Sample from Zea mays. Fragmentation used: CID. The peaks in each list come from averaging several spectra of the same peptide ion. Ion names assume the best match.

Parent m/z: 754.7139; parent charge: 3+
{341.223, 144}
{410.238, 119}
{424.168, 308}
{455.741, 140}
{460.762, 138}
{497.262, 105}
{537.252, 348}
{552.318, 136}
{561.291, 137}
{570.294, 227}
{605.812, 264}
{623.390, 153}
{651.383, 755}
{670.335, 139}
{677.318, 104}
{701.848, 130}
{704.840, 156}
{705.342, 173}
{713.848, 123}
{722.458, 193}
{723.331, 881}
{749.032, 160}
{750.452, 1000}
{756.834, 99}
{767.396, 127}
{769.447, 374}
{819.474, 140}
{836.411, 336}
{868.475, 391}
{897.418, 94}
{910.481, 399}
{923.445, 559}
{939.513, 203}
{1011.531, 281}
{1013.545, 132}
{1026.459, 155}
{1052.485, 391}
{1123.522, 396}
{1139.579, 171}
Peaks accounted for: 424.168 = y3, 537.252 = y4, 723.331 = y5, 836.411 = y6, 923.445 = y7, 1052.485 = y8, 1123.522 = y9, 756.834 = y12++, 341.223 = b3, 552.318 = b6, 651.383 = b7, 750.452 = b8, 910.481 = b9, 455.741 = b9++, 1011.531 = b10, 1139.579 = b11, 570.294 = b11++, 605.812 = b12++, 670.335 = b13++, 713.848 = b14++, 497.262 = b10-H2O++, 561.291 = b11-H2O++, 704.840 = b14-H2O++, 705.342 = b14-NH3++, 623.390 = a7, 722.458 = a8, 749.032 = p-NH3+++, 410.238 = internal PGGVV
Proposed sequence: ALRPGGVVC[+57.0215]TQAESIWLHMH [99%]
PTMs: carbamidomethylation on C9
Chemical formula: C99H156N30O27S2
Explained intensity: 81%
Cleavages seen: 13 of 19
Residues the ladder does not order: A1-R3, P4-G6, H18-H20